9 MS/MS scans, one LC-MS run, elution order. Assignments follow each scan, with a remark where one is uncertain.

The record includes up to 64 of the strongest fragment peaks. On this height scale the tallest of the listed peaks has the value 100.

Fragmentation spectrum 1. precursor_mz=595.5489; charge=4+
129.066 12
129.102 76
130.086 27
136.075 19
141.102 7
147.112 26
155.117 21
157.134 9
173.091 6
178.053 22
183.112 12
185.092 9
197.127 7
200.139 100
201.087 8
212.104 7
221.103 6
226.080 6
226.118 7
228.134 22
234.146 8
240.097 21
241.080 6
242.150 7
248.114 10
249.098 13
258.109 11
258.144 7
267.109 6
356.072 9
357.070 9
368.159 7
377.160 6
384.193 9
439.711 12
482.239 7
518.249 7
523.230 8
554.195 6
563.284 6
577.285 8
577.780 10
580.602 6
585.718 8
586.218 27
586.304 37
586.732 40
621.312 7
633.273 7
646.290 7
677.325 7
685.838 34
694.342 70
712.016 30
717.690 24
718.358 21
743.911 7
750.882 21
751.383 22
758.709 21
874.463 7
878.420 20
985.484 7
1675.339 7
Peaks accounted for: 129.102 y1-H2O, 130.086 y1-NH3, 147.112 y1, 200.139 a2, 228.134 b2, 240.097 int. EQ-H2O, 242.150 int. IQ, 249.098 int. HE-H2O, 258.109 int. EQ, 258.144 y2-H2O, 267.109 int. HE, 439.711 b7^2, 518.249 y4, 586.304 y14^3, 621.312 y10-H2O^2, 685.838 y11-NH3^2, 694.342 y11^2, 717.690 y17^3, 750.882 y12^2, 751.383 y12^2 13C, 874.463 y7, 878.420 b7, 985.484 y8-NH3
Match: NIQHEQQIQEQQDKLNQEK via the M+1 peak (confidence 0.90)

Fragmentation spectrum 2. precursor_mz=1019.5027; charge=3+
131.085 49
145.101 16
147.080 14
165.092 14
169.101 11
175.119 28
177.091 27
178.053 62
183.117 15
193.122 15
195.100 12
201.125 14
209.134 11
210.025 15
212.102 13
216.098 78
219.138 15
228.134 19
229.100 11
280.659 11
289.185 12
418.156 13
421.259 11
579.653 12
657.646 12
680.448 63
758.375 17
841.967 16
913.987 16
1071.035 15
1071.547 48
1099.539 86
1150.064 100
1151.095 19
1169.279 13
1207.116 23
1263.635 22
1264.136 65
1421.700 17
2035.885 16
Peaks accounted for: 175.119 y1, 216.098 b2, 228.134 int. LN, 418.156 b4, 680.448 y6, 758.375 b7, 1071.035 y24^2, 1099.539 y25^2, 1150.064 y26^2, 1263.635 y28^2, 1264.136 y28^2 13C
Match: SQSDLNLTGGGNSGSGSGSGGSTPTGRPPLVVR (confidence 0.90)

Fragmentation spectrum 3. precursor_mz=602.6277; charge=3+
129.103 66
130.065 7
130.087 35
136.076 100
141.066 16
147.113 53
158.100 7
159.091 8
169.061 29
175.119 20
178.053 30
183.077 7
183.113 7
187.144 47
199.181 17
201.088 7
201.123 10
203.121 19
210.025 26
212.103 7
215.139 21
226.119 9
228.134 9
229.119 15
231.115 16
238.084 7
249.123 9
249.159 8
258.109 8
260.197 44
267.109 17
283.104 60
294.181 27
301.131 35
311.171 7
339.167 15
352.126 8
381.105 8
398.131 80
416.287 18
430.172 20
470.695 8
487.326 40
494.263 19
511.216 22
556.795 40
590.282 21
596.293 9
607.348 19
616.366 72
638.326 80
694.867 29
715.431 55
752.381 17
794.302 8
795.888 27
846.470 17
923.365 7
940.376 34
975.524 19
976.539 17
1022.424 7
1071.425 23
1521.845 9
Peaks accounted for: 129.103 y1-H2O, 130.087 y1-NH3, 136.076 immonium Y, 147.113 y1, 169.061 b2-H2O, 183.077 int. EA-H2O, 201.088 int. EA, 201.123 int. DL-CO, 203.121 int. MV-CO, 228.134 int. AGV, 229.119 int. DL, 231.115 int. MV, 258.109 int. EAG, 260.197 y2, 267.109 int. HE, 283.104 b3-H2O, 301.131 int. YH, 398.131 b4-H2O, 416.287 y4, 430.172 int. YHE, 470.695 b8-H2O^2, 487.326 y5, 511.216 b5-H2O, 556.795 y10^2, 616.366 y6, 638.326 y11^2, 694.867 y12^2, 715.431 y7, 752.381 y13^2, 846.470 y8, 940.376 b8-H2O, 975.524 y9, 1071.425 b9-H2O
Match: EGNDLYHEMVEAGVIK via the M+2 peak (confidence 0.99)

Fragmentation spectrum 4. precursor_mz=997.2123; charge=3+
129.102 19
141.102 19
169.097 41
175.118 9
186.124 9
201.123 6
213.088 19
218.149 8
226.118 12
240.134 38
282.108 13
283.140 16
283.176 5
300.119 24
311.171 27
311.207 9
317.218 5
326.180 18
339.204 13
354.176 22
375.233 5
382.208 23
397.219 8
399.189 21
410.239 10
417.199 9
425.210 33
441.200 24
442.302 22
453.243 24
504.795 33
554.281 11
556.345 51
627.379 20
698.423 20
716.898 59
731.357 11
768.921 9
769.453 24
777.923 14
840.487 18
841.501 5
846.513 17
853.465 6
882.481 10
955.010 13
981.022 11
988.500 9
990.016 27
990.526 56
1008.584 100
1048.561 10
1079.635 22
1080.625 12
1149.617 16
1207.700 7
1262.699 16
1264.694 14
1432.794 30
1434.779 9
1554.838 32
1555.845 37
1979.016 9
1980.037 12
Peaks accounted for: 129.102 y1-H2O, 141.102 int. AP-CO, 169.097 int. AP, 201.123 y2-NH3, 213.088 int. PD, 218.149 y2, 226.118 int. GAP, 240.134 int. APA, 283.140 int. PAGG, 311.171 int. AAPA, 311.207 b3-H2O, 317.218 y3, 339.204 int. PAAV, 354.176 int. PAGGA, 375.233 b7-H2O^2, 382.208 int. PAAAA, 410.239 int. PAAVA, 425.210 int. PAGGAA, 441.200 int. PDID, 442.302 b4, 453.243 int. PAAAAA, 504.795 y12^2, 554.281 int. PDIDL, 556.345 y6, 627.379 y7, 698.423 y8, 716.898 y18^2, 768.921 b16-H2O^2, 769.453 y9, 777.923 b16^2, 840.487 y10, 853.465 b18-NH3^2, 882.481 b8, 981.022 b22-H2O^2, 990.016 b22^2, 990.526 prec-NH3^3, 1008.584 y12, 1079.635 y13, 1207.700 y15, 1264.694 y16, 1432.794 y18, 1554.838 b16, 1555.845 b16 13C, 1979.016 b22
Match: KLSIPDIDLSSLGSGAPAGGAAPAAAAAPAAVAK via the M+3 peak (confidence 0.90)

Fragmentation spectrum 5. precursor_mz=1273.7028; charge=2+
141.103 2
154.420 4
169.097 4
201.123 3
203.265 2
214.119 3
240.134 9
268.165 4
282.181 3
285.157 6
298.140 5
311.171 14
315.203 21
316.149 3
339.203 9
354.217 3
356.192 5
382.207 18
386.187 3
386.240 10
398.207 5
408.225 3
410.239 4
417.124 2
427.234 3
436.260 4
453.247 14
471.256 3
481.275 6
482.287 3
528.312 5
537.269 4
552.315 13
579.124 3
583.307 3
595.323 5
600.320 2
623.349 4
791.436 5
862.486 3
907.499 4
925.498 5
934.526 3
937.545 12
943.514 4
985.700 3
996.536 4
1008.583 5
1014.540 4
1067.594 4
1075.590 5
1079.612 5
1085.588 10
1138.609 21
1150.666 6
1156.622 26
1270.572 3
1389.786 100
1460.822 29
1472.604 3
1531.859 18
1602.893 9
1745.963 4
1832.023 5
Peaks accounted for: 141.103 int. AP-CO, 169.097 int. AP, 201.123 y2-NH3, 214.119 int. AAA, 240.134 int. AAP, 268.165 int. APV, 285.157 int. AAAA, 298.140 int. DSI-H2O, 311.171 int. AAAP, 315.203 y3, 316.149 int. DSI, 339.203 int. AAPV, 382.207 int. PAAAA, 386.240 y4, 410.239 int. PVAAA, 453.247 int. PAAAAA, 481.275 int. PVAAAA, 907.499 y23-H2O^2, 925.498 b10-H2O, 937.545 y11, 943.514 b10, 996.536 b11-H2O, 1008.583 y12, 1014.540 b11, 1079.612 y13, 1085.588 b12, 1138.609 b13-H2O, 1150.666 y14, 1156.622 b13, 1389.786 y17, 1460.822 y18, 1531.859 y19, 1602.893 y20, 1832.023 y23
Match: VDSILSVSAAAAAPAAAAAPVAAAAAAPAK via the M+1 peak (confidence 0.90)

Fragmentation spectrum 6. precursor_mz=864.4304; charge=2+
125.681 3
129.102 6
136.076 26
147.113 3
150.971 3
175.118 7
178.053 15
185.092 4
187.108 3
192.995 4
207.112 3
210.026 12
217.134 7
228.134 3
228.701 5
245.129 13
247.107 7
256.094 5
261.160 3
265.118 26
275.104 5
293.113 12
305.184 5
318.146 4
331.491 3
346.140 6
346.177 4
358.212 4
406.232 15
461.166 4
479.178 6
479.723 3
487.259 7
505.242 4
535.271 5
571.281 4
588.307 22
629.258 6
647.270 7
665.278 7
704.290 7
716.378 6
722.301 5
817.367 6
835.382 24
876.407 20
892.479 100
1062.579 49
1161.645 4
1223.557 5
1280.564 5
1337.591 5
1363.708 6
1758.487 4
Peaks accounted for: 129.102 y1-H2O, 136.076 immonium Y, 147.113 y1, 187.108 int. SV, 217.134 int. PF-CO, 245.129 int. PF, 261.160 int. FL, 265.118 a2, 275.104 b2-H2O, 293.113 b2, 305.184 y3, 346.140 b3-H2O, 358.212 int. IPF, 406.232 y4, 461.166 b4-H2O, 479.178 b4, 535.271 y5, 588.307 int. PFLET, 647.270 b6-H2O, 665.278 b6, 704.290 b7-H2O, 722.301 b7, 817.367 b8-H2O, 835.382 b8, 892.479 y8, 1062.579 y10, 1161.645 y11, 1363.708 y13
Match: EYADSVGIPFLETSAK via the M+1 peak (confidence 0.99)

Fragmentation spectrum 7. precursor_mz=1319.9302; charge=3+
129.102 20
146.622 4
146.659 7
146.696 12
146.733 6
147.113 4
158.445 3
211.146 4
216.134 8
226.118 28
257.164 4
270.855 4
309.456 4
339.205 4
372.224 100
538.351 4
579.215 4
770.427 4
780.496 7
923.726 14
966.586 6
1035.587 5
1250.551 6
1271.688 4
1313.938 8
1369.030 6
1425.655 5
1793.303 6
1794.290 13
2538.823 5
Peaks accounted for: 129.102 y1-H2O, 147.113 y1, 211.146 int. PL, 216.134 int. SK, 226.118 int. PQ, 339.205 int. PLQ, 372.224 y3, 770.427 y7, 780.496 b7, 966.586 b8, 1250.551 y11, 1313.938 prec-NH3^3, 1793.303 b33^2
Match: LLSKPLQWMFSNFDESSSSSSSSSSSYDDGNNIPQK via the M+1 peak (confidence 0.60)

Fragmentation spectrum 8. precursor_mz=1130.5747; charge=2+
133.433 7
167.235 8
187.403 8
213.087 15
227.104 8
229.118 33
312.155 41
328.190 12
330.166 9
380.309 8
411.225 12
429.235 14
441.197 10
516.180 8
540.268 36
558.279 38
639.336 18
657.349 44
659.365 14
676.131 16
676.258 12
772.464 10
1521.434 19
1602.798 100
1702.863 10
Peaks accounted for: 213.087 b2-H2O, 229.118 int. VE, 312.155 b3-H2O, 328.190 int. VVE, 330.166 b3, 411.225 b4-H2O, 429.235 b4, 540.268 b5-H2O, 558.279 b5, 639.336 b6-H2O, 657.349 b6, 659.365 y7, 772.464 y8, 1602.798 y15
Match: ETVVEVPTTTWEDIGGLEGVK via the M+1 peak (confidence 0.90)

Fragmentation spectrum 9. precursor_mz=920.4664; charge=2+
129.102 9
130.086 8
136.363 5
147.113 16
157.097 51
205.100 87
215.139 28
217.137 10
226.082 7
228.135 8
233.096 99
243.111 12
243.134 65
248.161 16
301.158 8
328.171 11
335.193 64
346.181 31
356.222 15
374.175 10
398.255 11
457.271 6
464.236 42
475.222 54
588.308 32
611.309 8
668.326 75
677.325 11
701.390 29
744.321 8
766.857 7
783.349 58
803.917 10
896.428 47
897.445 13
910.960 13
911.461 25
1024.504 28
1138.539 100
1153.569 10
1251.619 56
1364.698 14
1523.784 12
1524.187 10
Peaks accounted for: 129.102 y1-H2O, 130.086 y1-NH3, 147.113 y1, 205.100 a2, 215.139 int. LE-CO, 228.135 int. LN, 233.096 b2, 243.111 int. NQ, 243.134 int. LE, 248.161 y2, 328.171 b3-H2O, 335.193 y3, 346.181 b3, 374.175 int. MLE, 464.236 y4, 475.222 b4, 588.308 b5, 611.309 y5, 668.326 y6, 701.390 b6, 783.349 y7, 803.917 y14^2, 896.428 y8, 910.960 prec-H2O^2, 911.461 prec-NH3^2, 1024.504 y9, 1138.539 y10, 1251.619 y11, 1364.698 y12
Match: TMLELLNQLDGFESTK via the M+1 peak (confidence 0.99)

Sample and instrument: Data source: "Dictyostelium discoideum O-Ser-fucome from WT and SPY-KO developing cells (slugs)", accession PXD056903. Species: Dictyostelium discoideum. Anti-FOS antibody bead immunoprecipitation from CHAPS lysate, elution with methylfucoside in urea, reduction, alkylation, LysC/trypsin digestion, C18 cleanup; nanoLC 75 min gradient, Q Exactive Plus, stepped HCD, top 20. Recorded for this sample: strain: AX3; genotype: wild type; treatment: immunoprecipitation with anti-O-Ser-fucose antibody; extract: anti-FOS immunoprecipitate. Digestion was done with trypsin. These are HCD spectra acquired on Q Exactive Plus.